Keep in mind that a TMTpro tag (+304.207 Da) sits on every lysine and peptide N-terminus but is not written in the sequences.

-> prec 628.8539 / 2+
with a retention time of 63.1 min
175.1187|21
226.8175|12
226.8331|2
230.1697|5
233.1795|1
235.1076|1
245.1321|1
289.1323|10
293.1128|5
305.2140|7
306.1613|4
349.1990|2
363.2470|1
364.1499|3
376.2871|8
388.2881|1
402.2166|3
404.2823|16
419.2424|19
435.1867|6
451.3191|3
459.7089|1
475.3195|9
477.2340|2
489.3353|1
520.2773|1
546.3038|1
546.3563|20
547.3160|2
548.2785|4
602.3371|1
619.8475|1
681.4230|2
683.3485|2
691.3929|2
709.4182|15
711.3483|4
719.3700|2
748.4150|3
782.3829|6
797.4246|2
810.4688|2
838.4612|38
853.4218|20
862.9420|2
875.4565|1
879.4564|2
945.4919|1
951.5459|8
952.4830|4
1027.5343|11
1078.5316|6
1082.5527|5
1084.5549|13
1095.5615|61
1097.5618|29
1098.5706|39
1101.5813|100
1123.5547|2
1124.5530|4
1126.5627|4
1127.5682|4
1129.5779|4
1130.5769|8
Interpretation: VAAYEIMR
Assignment confidence: very high
Elemental formula: C50[13C]7H94N12[15N]2O15S | Theoretical neutral mass: 1255.6919 Da | Precursor error: +1.0 ppm | Intensity explained: 39% | Cleavages seen: 7 of 7 | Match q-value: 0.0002 | Protein: Twitching motility protein (pilT, Q6MGS0) | Protein positions: 279-286 | Species: Bdellovibrio bacteriovorus | Precursor neutral mass: 1255.693 Da
Explained peaks: 175.1187 -> y1 | 306.1613 -> y2 | 419.2424 -> y3 | 711.3483 -> y5 | 782.3829 -> y6 | 853.4218 -> y7 | 404.2823 -> b1 | 475.3195 -> b2 | 546.3563 -> b3 | 709.4182 -> b4 | 838.4612 -> b5 | 951.5459 -> b6 | 289.1323 -> y2-NH3 | 402.2166 -> y3-NH3 | 376.2871 -> a1 | 681.4230 -> a4 | 810.4688 -> a5 | 619.8475 -> prec-H2O²⁺ | 364.1499 -> internal AYE | 435.1867 -> internal AAYE | 477.2340 -> internal AYEI | 305.2140 -> tag ion

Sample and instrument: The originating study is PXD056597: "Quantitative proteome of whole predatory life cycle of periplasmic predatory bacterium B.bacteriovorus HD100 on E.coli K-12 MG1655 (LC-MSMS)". Sampled organism(s): Bdellovibrio bacteriovorus HD100. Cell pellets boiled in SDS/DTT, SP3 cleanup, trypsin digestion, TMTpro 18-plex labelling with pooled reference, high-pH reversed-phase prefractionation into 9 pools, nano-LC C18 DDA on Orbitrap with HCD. Sample details: strain: HD100 and K-12 MG1655; material: cell pellet; genotype: wild type; medium: Ca/HEPES buffer. Proteins were proteolysed with trypsin. Recorded on Orbitrap Fusion Lumos.